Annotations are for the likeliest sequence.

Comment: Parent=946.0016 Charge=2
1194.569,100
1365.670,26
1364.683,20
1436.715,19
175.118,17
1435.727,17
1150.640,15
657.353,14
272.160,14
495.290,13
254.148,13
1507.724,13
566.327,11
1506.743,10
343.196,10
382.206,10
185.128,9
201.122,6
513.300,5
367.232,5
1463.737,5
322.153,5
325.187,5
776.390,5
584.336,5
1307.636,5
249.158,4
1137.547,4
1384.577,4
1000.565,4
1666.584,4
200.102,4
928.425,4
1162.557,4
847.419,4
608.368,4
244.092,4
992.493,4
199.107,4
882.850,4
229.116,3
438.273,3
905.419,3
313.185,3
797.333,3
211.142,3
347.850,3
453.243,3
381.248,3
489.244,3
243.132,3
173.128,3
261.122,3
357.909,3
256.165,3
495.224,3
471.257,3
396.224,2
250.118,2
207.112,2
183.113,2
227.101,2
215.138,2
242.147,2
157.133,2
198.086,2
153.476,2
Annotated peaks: 1194.57 (y11) | 1364.68 (y13) | 175.12 (y1) | 1435.73 (y14) | 272.16 (b3) | 254.15 (b3-H2O) | 566.33 (b7-H2O) | 1506.74 (y15) | 343.20 (QTI internal) | 185.13 (b2) | 201.12 (SL internal) | 367.23 (b4-H2O) | 325.19 (QTI-H2O internal) | 776.39 (y7) | 584.34 (b7) | 1307.64 (y12) | 200.10 (AAG internal) | 847.42 (y8) | 229.12 (ID internal) | 438.27 (b5-H2O) | 313.19 (LAAG internal) | 211.14 (LP internal) | 173.13 (SL-CO internal) | 261.12 (PY internal) | 256.17 (LAA internal) | 183.11 (SL-H2O internal) | 215.14 (TI internal) | 242.15 (AGL internal) | 157.13 (a2)
Top candidate: LASLAAGLPYSASGQTIDR, 0.99
PTMs: none; Monoisotopic mass: 1889.9847 Da; Precursor error: +2.1 ppm; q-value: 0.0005; Precursor neutral mass: 1889.989 Da

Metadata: Protease for the digest: trypsin. Acquisition details: instrument Q Exactive, fragmentation HCD.